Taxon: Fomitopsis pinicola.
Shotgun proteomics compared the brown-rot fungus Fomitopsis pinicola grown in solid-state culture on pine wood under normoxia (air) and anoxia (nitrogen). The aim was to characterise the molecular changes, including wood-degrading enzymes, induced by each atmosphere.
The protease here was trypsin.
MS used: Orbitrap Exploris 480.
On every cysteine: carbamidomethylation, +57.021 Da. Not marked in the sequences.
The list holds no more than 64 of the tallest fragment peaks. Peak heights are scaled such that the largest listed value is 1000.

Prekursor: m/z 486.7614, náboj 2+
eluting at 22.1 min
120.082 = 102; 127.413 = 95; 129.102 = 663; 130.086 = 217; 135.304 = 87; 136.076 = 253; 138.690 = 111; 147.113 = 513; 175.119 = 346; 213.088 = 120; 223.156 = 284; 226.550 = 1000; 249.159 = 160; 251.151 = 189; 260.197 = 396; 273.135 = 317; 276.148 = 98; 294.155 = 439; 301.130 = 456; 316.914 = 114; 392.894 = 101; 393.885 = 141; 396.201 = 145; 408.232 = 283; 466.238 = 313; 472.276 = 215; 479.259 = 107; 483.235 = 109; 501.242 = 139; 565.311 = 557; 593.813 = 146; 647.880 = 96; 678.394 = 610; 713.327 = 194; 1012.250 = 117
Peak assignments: y1 at 147.113, y2 at 260.197, y4 at 472.276, b2 at 301.130, b4 at 501.242, b6 at 713.327, y1-H2O at 129.102, y1-NH3 at 130.086, b3-H2O at 396.201, b4-H2O at 483.235, a2 at 273.135, Y immonium at 136.076
Suggested sequence: HYLSPDIK - 0.99
Formula: C45H69N11O13
Calculated monoisotopic mass: 971.5076 Da
Precursor mass error: +0.6 ppm
Matched intensity: 39%
Bonds covered: 4 of 7
Measured neutral mass: 971.508 Da
Residues the ladder does not order: H1-Y2, L3-S4, P5-D6
Probably co-isolated: GVHIVGYAR [z=2] - y1 at 175.119, b3 at 294.155, y4 at 466.238, y5 at 565.311, y6 at 678.394